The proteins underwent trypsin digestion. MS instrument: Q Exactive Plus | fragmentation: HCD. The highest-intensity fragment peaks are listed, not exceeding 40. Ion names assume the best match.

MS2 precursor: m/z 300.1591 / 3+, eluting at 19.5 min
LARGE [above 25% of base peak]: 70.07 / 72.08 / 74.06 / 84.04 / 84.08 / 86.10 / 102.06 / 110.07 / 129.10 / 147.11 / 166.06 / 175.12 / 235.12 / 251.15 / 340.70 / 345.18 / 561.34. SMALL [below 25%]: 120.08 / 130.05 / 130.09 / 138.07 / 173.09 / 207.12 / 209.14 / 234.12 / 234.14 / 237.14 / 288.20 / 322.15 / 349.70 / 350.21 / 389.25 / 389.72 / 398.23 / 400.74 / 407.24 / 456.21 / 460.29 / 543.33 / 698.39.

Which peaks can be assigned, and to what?
y1 +K at 147.11; y1^2 at 74.06; y2 +S at 234.14; b2 +LH at 251.15; b4 +VG at 407.24; y1-18 at 129.10; y1-17 at 130.09; y3-18 at 345.18; y3-18^2 at 173.09; int(HV-28) at 209.14; int(HV) at 237.14; immonium V at 72.08; immonium E-18 at 84.04; immonium K-17 at 84.08; immonium L/I at 86.10; immonium E at 102.06; immonium H at 110.07

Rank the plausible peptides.
#1 LHVGEESK - 0.98